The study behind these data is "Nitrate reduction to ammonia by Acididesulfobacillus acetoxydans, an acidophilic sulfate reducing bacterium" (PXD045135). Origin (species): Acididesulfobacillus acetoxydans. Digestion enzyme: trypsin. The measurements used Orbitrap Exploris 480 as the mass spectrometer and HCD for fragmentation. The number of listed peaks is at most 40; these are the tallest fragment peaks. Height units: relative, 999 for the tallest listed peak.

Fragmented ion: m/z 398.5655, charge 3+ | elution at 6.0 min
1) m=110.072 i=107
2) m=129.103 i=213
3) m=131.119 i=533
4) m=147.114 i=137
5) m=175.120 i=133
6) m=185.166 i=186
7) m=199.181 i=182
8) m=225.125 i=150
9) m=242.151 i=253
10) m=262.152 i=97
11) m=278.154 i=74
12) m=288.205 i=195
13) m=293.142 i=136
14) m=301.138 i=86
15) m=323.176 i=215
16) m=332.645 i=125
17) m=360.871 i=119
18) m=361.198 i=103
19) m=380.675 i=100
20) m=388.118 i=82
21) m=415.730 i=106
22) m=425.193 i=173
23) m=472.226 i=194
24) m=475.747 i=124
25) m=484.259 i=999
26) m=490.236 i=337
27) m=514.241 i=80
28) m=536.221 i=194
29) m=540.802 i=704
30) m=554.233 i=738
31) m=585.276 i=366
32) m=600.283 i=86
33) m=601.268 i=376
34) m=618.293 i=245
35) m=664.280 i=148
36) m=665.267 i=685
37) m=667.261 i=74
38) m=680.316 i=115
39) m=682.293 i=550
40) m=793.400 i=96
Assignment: ILHREQEIR
Match confidence: 99%
Alternatives: none in contention
Modified residues: none
Formula: C51H88N18O15
Precursor mass error: +5.9 ppm
Matched intensity: 30%
Measured neutral mass: 1192.675 Da
Residues whose order the peaks leave open: R4-E7
Peaks accounted for:
mz,ion
175.12,y1
288.21,y2
415.73,y6 2+
484.26,y7 2+
323.18,y7 3+
540.80,y8 2+
360.87,y8 3+
475.75,y7-NH3 2+
199.18,a2
110.07,immonium H